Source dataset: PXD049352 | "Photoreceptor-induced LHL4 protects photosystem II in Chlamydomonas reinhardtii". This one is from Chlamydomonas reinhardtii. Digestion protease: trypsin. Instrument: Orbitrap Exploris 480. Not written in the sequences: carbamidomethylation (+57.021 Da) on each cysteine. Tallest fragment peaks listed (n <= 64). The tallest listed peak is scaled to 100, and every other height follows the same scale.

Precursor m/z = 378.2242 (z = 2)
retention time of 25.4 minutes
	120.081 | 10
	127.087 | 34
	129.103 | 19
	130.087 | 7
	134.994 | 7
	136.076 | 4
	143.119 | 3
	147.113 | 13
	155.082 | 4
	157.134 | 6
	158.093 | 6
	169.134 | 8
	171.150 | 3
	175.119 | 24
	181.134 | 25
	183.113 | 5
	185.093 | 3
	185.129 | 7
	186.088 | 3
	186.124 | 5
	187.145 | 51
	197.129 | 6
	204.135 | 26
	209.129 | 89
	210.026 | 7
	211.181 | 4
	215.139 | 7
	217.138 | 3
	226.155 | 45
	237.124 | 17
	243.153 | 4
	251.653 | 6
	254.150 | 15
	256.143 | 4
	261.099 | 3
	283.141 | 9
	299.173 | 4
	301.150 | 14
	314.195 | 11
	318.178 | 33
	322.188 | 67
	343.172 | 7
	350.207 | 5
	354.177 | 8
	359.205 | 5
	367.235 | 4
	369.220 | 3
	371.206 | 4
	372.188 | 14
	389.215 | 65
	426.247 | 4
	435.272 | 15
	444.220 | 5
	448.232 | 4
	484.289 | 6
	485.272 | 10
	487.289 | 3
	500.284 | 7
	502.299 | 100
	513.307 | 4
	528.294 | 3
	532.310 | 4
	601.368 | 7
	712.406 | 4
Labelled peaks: 127.087 [a1], 129.103 [y1-H2O], 130.087 [y1-NH3], 147.113 [y1], 155.082 [b1], 157.134 [LA-CO internal], 158.093 [AN-CO internal], 185.129 [LA internal], 186.088 [AN internal], 186.124 [y2-H2O], 204.135 [y2], 226.155 [a2], 237.124 [b2-NH3], 251.653 [y5^2+], 254.150 [b2], 299.173 [LAN internal], 301.150 [y3-NH3], 318.178 [y3], 350.207 [b3-NH3], 367.235 [b3], 369.220 [precursor-H2O^2+], 371.206 [y4-H2O], 372.188 [y4-NH3], 389.215 [y4], 485.272 [y5-NH3], 502.299 [y5], 601.368 [y6]
Assignment: [Delta:H(2)C(2)]-QVLANGK
Confidence: 90%
Modifications: an acetaldehyde adduct on the N-terminus
Calculated monoisotopic mass: 754.4337 Da
Precursor error: +0.1 ppm
Bonds covered: 6 of 6
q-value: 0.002
From protein: Cytochrome f (petA, P23577)
Measured neutral mass: 754.434 Da
Order not shown by the fragments: none